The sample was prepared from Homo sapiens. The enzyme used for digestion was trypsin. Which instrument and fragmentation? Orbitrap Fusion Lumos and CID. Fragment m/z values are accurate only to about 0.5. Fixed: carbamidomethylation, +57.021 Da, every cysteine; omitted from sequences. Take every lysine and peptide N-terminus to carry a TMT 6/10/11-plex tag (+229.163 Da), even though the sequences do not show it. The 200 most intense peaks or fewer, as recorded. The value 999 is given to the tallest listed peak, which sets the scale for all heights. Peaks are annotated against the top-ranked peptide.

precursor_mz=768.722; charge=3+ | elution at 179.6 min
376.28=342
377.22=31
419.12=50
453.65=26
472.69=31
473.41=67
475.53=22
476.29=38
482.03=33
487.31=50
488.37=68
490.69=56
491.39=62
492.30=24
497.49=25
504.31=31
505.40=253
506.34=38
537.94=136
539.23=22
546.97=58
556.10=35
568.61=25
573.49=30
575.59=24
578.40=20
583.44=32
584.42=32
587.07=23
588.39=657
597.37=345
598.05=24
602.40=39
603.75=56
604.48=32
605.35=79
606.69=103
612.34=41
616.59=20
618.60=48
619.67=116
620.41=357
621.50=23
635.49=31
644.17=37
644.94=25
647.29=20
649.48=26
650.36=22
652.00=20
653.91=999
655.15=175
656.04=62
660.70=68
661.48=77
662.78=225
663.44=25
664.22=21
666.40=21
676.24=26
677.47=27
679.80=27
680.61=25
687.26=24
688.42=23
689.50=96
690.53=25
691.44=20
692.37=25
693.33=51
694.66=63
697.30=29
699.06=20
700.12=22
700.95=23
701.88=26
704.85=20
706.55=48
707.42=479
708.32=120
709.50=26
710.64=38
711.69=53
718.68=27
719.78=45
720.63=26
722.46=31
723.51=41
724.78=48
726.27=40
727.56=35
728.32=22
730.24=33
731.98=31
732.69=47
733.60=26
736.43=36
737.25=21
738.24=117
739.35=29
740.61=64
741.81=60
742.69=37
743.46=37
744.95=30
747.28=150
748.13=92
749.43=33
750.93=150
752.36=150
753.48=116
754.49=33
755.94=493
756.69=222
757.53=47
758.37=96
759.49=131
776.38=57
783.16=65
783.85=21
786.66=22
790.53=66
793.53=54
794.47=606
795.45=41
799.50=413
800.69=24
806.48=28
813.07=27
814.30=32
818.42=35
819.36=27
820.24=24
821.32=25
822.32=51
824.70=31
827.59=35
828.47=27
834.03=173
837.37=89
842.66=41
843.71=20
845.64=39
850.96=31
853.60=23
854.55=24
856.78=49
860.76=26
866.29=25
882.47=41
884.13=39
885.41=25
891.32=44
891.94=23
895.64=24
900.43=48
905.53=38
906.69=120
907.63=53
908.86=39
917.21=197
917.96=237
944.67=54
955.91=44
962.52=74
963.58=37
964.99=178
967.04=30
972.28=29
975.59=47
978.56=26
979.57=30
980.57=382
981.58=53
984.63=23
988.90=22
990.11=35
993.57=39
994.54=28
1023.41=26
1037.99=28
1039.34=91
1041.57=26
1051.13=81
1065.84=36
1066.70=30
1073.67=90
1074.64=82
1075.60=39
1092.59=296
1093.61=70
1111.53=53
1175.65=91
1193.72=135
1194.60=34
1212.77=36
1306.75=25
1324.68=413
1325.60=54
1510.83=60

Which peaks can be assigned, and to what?
653.91 [b10-H2O^2], 588.39 [b9-H2O^2], 794.47 [y5], 755.94 [b11^2], 707.42 [y4], 799.50 [b12^2], 1324.68 [b10], 980.57 [y6], 620.41 [y3], 597.37 [b9^2], 376.28 [y1], 1092.59 [b8], 505.40 [y2], 662.78 [b10^2], 964.99 [b15^2], 834.03 [b13-H2O^2], 537.94 [b8-H2O^2], 1193.72 [b9], 759.49 [b5], 708.32 [y4 isotope], 606.69 [y8^2], 689.50 [y4-H2O], 1175.65 [b9-H2O], 1510.83 [b11], 1325.60 [b10 isotope], 981.58 [y6 isotope], 795.45 [y5 isotope], 993.57 [b7], 506.34 [y2 isotope], 377.22 [y1 isotope], 573.49 [b3], 994.54 [b7 isotope], 690.53 [y4-H2O isotope], 621.50 [y3 isotope]

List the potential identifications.
1. TLEGEFSVTMWSSDEK (confidence 0.99)

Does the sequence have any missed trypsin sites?
None were missed.